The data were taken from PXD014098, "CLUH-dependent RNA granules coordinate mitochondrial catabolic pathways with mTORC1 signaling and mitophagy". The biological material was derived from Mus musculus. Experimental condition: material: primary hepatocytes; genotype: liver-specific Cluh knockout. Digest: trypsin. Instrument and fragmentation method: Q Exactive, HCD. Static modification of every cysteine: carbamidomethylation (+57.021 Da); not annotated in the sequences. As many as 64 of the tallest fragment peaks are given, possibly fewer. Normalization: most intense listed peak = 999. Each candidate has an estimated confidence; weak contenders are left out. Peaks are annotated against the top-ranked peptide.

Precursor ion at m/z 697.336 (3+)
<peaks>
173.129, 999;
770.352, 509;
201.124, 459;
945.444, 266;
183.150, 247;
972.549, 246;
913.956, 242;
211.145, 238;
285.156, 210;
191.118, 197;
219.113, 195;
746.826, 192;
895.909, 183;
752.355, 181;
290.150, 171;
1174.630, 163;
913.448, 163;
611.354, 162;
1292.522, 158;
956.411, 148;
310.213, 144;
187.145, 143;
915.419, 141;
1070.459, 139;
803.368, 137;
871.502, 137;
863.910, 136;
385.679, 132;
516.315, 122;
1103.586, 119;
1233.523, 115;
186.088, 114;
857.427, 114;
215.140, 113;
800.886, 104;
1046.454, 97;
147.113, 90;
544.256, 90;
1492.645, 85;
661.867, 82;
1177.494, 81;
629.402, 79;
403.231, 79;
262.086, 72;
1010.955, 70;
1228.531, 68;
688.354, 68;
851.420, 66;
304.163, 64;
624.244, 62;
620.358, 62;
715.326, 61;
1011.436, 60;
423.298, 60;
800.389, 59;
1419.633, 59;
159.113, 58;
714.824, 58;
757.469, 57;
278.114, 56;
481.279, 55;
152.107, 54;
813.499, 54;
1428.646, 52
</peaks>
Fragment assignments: 147.113 = y1 +K | 752.355 = y7 | 915.419 = y8 +Y | 1046.454 = y9 +M | 1177.494 = y10 +M | 1292.522 = y11 +D | 1492.645 = y13 +TV | 746.826 = y13++ | 803.368 = y14++ +I | 895.909 = y16++ +GQ | 945.444 = y17++ +V | 201.124 = b2 +TV | 688.354 = y7-CH4SO | 851.420 = y8-CH4SO | 1228.531 = y11-CH4SO | 1428.646 = y13-CH4SO | 714.824 = y13-CH4SO++ | 863.910 = y16-CH4SO++ | 913.448 = y17-CH4SO++ | 173.129 = a2 | 278.114 = int. YGG | 285.156 = int. VGQ | 715.326 = y13-CH4SO++ iso1 | 913.956 = y17-CH4SO++ iso1
Candidate peptides:
1. TVVGQITVDMMYGGMRGM(+15.99)K 0.50
2. TVVGQITVDMMYGGM(+15.99)RGMK 0.45
Localization is not certain.
Neutral mass: 2088.986 Da
Likely interfering peptide: LTPLVLKPFGNSVSVYNGEPEHMEK/4 at m/z 697.11, with 215.140 = b2 | 544.256 = y4 | 770.352 = y6 | 956.411 = y8 | 1070.459 = y9 | 1233.523 = y10 | 1419.633 = y12